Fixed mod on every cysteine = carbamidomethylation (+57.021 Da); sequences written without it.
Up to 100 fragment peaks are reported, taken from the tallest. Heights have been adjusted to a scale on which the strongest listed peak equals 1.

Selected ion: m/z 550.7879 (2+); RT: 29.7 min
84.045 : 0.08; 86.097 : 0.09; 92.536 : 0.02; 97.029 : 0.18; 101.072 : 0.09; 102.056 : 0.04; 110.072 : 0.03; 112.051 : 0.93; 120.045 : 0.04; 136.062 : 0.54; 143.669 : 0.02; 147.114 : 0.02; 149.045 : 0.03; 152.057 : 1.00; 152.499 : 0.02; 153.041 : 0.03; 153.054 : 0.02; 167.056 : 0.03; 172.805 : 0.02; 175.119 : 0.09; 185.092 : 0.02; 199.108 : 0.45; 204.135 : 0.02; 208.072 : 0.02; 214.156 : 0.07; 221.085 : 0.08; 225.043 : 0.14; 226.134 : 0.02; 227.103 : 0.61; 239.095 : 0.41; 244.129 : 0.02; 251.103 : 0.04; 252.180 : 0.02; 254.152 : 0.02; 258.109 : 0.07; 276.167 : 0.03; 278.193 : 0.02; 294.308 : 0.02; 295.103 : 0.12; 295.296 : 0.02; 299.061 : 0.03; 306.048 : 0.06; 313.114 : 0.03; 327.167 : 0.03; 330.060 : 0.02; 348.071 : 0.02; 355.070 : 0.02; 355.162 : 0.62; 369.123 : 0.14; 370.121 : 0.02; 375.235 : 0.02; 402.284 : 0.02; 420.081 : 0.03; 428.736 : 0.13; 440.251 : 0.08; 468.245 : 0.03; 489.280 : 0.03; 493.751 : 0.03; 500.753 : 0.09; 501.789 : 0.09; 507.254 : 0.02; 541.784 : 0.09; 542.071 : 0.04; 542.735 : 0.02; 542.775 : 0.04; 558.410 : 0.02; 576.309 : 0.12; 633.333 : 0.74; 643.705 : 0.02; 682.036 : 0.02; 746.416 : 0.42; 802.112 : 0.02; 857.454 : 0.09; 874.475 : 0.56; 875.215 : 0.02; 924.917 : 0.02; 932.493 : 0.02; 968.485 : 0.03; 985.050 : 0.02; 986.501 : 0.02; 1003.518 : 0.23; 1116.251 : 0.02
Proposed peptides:
#1 PEQIGSNVTR (99%)
Modifications: none
Theoretical neutral mass: 1099.5622 Da
Mass error: -0.9 ppm
Protein match: RalBP1-associated Eps domain-containing protein 1 (REPS1, Q96D71)
Residues: 523-532
Protein's organism: Homo sapiens
Explained peaks: 633.333 is y6, 355.162 is b3, 227.103 is b2, 874.475 is y8, 199.108 is a2, 746.416 is y7, 1003.518 is y9, 428.736 is y8-H2O++, 576.309 is y5, 175.119 is y1, 541.784 is precursor-H2O++, 857.454 is y8-NH3, 101.072 is imm(Q), 86.097 is imm(L/I), 84.045 is imm(E-H2O), 440.251 is a4, 258.109 is int. EQ, 102.056 is imm(E), 276.167 is y2, 493.751 is y9-NH3++, 327.167 is a3, 489.280 is y4, 468.245 is b4, 507.254 is b5-H2O, 375.235 is y3

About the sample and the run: Origin (species): Homo sapiens. Sample details: strain: U2OS; material: cells; time: 2 h; extract: TiO2 phosphopeptide enrichment; method: SILAC; Q Exactive; fraction: TiO2 round 1, SCX fraction 01. Tandem mass spectra were obtained by HCD.